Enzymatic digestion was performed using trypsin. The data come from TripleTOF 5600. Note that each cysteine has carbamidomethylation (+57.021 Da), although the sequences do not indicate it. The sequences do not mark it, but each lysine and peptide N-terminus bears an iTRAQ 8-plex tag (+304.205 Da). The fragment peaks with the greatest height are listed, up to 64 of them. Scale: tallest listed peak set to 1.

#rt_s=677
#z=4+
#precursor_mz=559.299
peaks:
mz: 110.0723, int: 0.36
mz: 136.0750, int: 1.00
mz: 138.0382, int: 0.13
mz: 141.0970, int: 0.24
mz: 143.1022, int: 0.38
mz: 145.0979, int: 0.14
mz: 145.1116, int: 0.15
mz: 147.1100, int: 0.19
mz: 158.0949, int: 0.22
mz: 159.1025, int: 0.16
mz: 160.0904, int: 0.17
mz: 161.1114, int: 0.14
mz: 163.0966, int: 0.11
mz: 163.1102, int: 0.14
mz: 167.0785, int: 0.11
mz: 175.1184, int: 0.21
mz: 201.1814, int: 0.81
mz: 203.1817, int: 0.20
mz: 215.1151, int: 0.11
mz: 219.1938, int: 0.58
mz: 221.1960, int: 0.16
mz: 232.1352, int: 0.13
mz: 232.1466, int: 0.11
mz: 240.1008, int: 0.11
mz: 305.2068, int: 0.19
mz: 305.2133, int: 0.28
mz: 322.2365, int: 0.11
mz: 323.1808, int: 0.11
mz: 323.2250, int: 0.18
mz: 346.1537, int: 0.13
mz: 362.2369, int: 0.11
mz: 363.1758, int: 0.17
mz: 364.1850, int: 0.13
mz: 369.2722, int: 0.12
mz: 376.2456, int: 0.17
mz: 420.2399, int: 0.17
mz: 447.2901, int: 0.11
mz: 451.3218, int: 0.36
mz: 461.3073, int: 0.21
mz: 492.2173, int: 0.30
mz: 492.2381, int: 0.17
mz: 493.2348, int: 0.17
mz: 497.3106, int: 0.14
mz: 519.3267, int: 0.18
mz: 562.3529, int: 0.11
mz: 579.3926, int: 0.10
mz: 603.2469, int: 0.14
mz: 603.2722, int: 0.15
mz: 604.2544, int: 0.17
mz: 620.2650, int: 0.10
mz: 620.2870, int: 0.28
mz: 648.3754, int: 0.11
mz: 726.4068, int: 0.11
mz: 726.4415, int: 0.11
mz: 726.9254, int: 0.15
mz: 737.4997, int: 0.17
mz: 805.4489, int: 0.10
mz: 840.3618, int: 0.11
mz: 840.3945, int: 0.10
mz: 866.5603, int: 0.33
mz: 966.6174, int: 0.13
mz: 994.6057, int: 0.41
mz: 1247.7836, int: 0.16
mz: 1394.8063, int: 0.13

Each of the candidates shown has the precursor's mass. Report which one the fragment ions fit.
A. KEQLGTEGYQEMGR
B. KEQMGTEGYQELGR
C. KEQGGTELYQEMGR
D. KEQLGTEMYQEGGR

Choose A, KEQLGTEGYQEMGR. Matched b and y ions: 10 for A, 4 for B, 8 for C and 6 for D.

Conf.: 0.99
Annotation:
* 175.1184 = y1
* 232.1352 = y2
* 363.1758 = y3
* 492.2173 = y4
* 620.2870 = y5
* 840.3618 = y7
* 737.4997 = b1
* 866.5603 = b2
* 994.6057 = b3
* 1394.8063 = b7
* 726.4068 = b8++
* 158.0949 = y1-NH3
* 215.1151 = y2-NH3
* 346.1537 = y3-NH3
* 603.2469 = y5-NH3
* 966.6174 = a3
* 136.0750 = imm Y